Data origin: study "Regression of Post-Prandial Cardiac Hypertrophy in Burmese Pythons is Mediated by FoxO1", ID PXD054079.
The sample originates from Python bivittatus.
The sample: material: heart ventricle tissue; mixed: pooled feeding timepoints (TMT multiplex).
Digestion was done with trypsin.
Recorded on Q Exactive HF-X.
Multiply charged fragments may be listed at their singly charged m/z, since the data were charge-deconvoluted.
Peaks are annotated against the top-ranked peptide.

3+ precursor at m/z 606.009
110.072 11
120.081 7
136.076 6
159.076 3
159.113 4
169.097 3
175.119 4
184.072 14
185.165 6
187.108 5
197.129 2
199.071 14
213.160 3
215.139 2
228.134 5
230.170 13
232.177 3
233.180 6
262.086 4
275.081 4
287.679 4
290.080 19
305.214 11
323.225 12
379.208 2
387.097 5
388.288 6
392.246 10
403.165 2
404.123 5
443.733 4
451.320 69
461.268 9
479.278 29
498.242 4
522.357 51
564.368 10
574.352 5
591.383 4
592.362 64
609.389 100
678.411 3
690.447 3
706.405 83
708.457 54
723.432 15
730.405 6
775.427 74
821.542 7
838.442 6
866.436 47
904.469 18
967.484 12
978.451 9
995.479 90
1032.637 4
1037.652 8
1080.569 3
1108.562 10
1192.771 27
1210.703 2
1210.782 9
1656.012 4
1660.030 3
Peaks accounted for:
- 609.389: y3
- 995.479: b6
- 706.405: b4
- 451.320: y1
- 592.362: b3
- 708.457: y4
- 522.357: y2
- 866.436: b5
- 479.278: b2
- 290.080: int C[Carbamidomethyl]E
- 967.484: a6
- 305.214: tag ion
- 392.246: b1
- 564.368: a3
- 1108.562: b7
- 978.451: b6-NH3
- 461.268: b2-H2O
- 821.542: y5
- 838.442: a5
- 185.165: int IV-CO
- 574.352: b3-H2O
- 187.108: int VS
- 228.134: int LN
- 404.123: int NC[Carbamidomethyl]E
- 262.086: int C[Carbamidomethyl]E-CO
- 591.383: y3-H2O
- 275.081: int NC[Carbamidomethyl]
- 159.113: int VS-CO
- 678.411: a4
- 690.447: y4-H2O
- 159.076: int SA
- 1080.569: a7
- 169.097: int VS-H2O
- 213.160: int IV
- 403.165: int C[Carbamidomethyl]EI
Ranking:
#1 [TMTpro]-SSLNC[Carbamidomethyl]EIVSAK[TMTpro], 99%
Monoisotopic mass: 1815.0057 Da
Intensity explained: 72%
Bond coverage: 10 of 10
Neutral mass: 1815.005 Da
Order taken from the database: none